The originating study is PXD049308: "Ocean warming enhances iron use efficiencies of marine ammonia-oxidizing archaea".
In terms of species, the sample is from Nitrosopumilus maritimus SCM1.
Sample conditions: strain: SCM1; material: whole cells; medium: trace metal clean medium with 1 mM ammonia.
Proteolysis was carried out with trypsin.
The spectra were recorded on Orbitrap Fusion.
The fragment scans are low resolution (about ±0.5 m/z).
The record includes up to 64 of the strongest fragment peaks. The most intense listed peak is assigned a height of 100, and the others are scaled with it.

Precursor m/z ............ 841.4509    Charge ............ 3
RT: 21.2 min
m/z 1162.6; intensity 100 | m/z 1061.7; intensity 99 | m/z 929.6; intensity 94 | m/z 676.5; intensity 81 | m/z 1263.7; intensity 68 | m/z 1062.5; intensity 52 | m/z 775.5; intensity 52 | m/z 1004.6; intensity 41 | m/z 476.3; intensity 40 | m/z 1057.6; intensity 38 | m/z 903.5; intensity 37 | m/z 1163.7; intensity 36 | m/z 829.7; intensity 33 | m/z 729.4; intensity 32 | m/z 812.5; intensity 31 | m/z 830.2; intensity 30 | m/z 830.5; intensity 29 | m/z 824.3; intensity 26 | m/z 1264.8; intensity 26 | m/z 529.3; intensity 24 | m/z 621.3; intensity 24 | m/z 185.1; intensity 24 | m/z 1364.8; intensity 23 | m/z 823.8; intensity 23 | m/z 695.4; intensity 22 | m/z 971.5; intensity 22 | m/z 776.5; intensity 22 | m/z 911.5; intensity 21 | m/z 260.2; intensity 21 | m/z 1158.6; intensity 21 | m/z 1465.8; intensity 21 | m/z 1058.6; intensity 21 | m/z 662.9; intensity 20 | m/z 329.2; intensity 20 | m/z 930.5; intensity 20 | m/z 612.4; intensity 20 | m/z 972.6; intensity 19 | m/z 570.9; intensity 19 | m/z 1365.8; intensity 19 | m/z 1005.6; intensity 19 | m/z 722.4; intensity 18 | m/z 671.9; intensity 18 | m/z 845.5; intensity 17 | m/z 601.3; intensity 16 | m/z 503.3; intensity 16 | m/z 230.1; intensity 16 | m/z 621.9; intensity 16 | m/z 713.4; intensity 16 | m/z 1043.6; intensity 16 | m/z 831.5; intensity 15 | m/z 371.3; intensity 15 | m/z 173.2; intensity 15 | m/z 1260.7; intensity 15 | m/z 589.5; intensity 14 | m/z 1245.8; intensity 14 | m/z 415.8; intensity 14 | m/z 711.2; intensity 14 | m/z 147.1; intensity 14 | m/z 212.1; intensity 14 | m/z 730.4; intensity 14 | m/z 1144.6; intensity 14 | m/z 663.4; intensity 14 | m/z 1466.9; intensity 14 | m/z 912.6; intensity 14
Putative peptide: KSLSNAQTVQTTTTGTQVSLSEIK (confidence 99%)
PTMs: none
Formula: C105H184N30O41
Precursor error: +2.9 ppm
Cleavages seen: 18 of 23
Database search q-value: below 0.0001
Protein: Uncharacterized protein (Nmar_1738, A9A2V7)
Taxon: Nitrosopumilus maritimus
Interpreted peaks:
m/z 1162.6; intensity 100; annotation y11 | m/z 1061.7; intensity 99; annotation y10 | m/z 929.6; intensity 94; annotation b9 | m/z 676.5; intensity 81; annotation y6 | m/z 1263.7; intensity 68; annotation y12 | m/z 1062.5; intensity 52; annotation y10 iso1 | m/z 775.5; intensity 52; annotation y7 | m/z 1004.6; intensity 41; annotation y9 | m/z 476.3; intensity 40; annotation y4 | m/z 1057.6; intensity 38; annotation b10 | m/z 903.5; intensity 37; annotation y8 | m/z 1163.7; intensity 36; annotation y11 iso1 | m/z 829.7; intensity 33; annotation ? | m/z 729.4; intensity 32; annotation b7 | m/z 812.5; intensity 31; annotation b8-18 | m/z 830.2; intensity 30; annotation ? | m/z 830.5; intensity 29; annotation ? | m/z 824.3; intensity 26; annotation ? | m/z 1264.8; intensity 26; annotation y12 iso1 | m/z 529.3; intensity 24; annotation b10^2+ | m/z 621.3; intensity 24; annotation ? | m/z 185.1; intensity 24; annotation ? | m/z 1364.8; intensity 23; annotation y13 | m/z 823.8; intensity 23; annotation ? | m/z 695.4; intensity 22; annotation ? | m/z 971.5; intensity 22; annotation ? | m/z 776.5; intensity 22; annotation y7 iso1 | m/z 911.5; intensity 21; annotation b9-18 | m/z 260.2; intensity 21; annotation y2 | m/z 1158.6; intensity 21; annotation b11 | m/z 1465.8; intensity 21; annotation y14 | m/z 1058.6; intensity 21; annotation b10 iso1 | m/z 662.9; intensity 20; annotation ? | m/z 329.2; intensity 20; annotation b3 | m/z 930.5; intensity 20; annotation b9 iso1 | m/z 612.4; intensity 20; annotation ? | m/z 972.6; intensity 19; annotation ? | m/z 570.9; intensity 19; annotation ? | m/z 1365.8; intensity 19; annotation y13 iso1 | m/z 1005.6; intensity 19; annotation y9 iso1 | m/z 722.4; intensity 18; annotation b14-18^2+ | m/z 671.9; intensity 18; annotation b13-18^2+ | m/z 845.5; intensity 17; annotation ? | m/z 601.3; intensity 16; annotation b6 | m/z 503.3; intensity 16; annotation ? | m/z 230.1; intensity 16; annotation ? | m/z 621.9; intensity 16; annotation ? | m/z 713.4; intensity 16; annotation ? | m/z 1043.6; intensity 16; annotation y10-18 | m/z 831.5; intensity 15; annotation ? | m/z 371.3; intensity 15; annotation y3-18 | m/z 173.2; intensity 15; annotation ? | m/z 1260.7; intensity 15; annotation ? | m/z 589.5; intensity 14; annotation y5 | m/z 1245.8; intensity 14; annotation ? | m/z 415.8; intensity 14; annotation b8^2+ | m/z 711.2; intensity 14; annotation ? | m/z 147.1; intensity 14; annotation y1 | m/z 212.1; intensity 14; annotation ? | m/z 730.4; intensity 14; annotation b7 iso1 | m/z 1144.6; intensity 14; annotation ? | m/z 663.4; intensity 14; annotation ? | m/z 1466.9; intensity 14; annotation y14 iso1 | m/z 912.6; intensity 14; annotation ?